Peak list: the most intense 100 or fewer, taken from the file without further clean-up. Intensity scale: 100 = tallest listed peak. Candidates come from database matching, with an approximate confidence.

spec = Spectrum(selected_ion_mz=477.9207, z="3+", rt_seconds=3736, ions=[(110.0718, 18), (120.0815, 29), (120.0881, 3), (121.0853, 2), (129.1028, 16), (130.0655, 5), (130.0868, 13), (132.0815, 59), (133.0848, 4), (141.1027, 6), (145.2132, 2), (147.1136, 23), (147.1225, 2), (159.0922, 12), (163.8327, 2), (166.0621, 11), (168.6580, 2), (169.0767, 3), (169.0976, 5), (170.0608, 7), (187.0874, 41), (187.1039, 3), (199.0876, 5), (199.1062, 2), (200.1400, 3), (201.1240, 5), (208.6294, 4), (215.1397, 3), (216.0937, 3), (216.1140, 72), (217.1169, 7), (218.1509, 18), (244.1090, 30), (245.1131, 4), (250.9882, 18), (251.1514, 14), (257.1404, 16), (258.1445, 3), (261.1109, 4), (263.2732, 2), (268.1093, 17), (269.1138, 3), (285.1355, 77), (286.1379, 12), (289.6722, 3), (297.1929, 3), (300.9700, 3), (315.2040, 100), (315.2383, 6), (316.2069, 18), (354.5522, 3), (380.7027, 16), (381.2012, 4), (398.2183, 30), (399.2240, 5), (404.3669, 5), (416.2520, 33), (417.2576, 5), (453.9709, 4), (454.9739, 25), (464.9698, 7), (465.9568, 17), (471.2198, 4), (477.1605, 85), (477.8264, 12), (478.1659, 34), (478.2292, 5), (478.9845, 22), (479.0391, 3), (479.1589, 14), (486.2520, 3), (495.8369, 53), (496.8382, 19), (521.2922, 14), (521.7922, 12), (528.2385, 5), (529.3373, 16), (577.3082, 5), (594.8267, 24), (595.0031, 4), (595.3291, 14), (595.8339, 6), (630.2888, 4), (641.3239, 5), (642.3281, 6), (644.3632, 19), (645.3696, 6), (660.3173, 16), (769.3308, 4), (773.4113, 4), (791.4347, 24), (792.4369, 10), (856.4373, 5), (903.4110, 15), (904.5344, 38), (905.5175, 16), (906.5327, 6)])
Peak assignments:
m/z 147.1136: y1
m/z 218.1509: y2
m/z 315.2040: y3
m/z 416.2520: y4
m/z 208.6294: y4++
m/z 529.3373: y5
m/z 644.3632: y6
m/z 791.4347: y7
m/z 521.2922: y9++
m/z 594.8267: y10++
m/z 244.1090: b2
m/z 528.2385: b4
m/z 641.3239: b5
m/z 903.4110: b7
m/z 129.1028: y1-H2O
m/z 130.0868: y1-NH3
m/z 200.1400: y2-H2O
m/z 201.1240: y2-NH3
m/z 297.1929: y3-H2O
m/z 216.1140: a2
m/z 141.1027: internal PA-CO
m/z 169.0976: internal PA
m/z 215.1397: internal LT
m/z 251.1514: internal HL
m/z 257.1404: internal FH-CO
m/z 285.1355: internal FH
m/z 398.2183: internal FHL
m/z 110.0718: immonium H
m/z 120.0815: immonium F
m/z 159.0922: immonium W
m/z 121.0853: immonium F isotope
m/z 217.1169: a2 isotope
m/z 245.1131: b2 isotope
m/z 258.1445: internal FH-CO isotope
m/z 286.1379: internal FH isotope
m/z 316.2069: y3 isotope
m/z 399.2240: internal FHL isotope
m/z 417.2576: y4 isotope
m/z 521.7922: y9++ isotope
m/z 595.3291: y10++ isotope
m/z 595.8339: y10++ 2nd isotope
m/z 645.3696: y6 isotope
m/z 792.4369: y7 isotope
Possible peptides:
- GWFHLFDLTPAK (very strong, 99%)
Mods: none; Formula: C71H98N16O16; Matched intensity: 54%

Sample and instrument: Sample source (organism): Homo sapiens. Fragmentation used: HCD.